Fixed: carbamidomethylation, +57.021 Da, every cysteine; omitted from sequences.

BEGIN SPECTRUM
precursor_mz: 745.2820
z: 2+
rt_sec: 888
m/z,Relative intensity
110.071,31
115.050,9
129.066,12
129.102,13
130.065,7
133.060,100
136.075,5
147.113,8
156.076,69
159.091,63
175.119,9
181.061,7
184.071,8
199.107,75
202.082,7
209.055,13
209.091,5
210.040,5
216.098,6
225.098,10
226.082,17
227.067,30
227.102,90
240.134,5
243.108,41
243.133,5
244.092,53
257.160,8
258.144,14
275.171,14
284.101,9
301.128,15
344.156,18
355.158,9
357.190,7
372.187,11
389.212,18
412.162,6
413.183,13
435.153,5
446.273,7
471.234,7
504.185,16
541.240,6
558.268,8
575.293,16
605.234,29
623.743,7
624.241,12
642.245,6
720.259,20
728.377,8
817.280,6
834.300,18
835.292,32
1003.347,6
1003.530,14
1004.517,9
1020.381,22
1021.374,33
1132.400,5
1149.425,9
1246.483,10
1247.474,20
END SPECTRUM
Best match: DQPEWNDTCTSH
Match confidence: 0.99
Error: -5.5 ppm
Intensity explained: 60%
Backbone bonds with an ion: 10 of 11
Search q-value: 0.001
From protein: NACHT, LRR and PYD domains-containing protein 3 (Nlrp3, Q8R4B8)
Organism: Mus musculus
Precursor neutral mass: 1488.549 Da
Cleavage: one end was not made by the enzyme
Residues whose order the peaks leave open: D1-Q2
Identified fragments: 110.071 (imm(H)) | 156.076 (y1) | 159.091 (imm(W)) | 199.107 (int(PE-CO)) | 209.091 (int(PE-H2O)) | 216.098 (a2) | 225.098 (y2-H2O) | 226.082 (b2-H2O) | 227.067 (b2-NH3) | 227.102 (int(PE)) | 243.108 (y2) | 244.092 (b2) | 301.128 (int(WN)) | 344.156 (y3) | 355.158 (int(QPE)) | 413.183 (int(PEW)) | 504.185 (y4) | 541.240 (int(QPEW)) | 605.234 (y5) | 623.743 (y10++) | 720.259 (y6) | 817.280 (y7-NH3) | 834.300 (y7) | 1003.347 (y8-NH3) | 1020.381 (y8) | 1132.400 (y9-NH3) | 1149.425 (y9) | 1246.483 (y10)

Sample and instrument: The specimen is from Mus musculus. Digestion enzyme: trypsin. How were the spectra acquired? On Q Exactive HF, using HCD.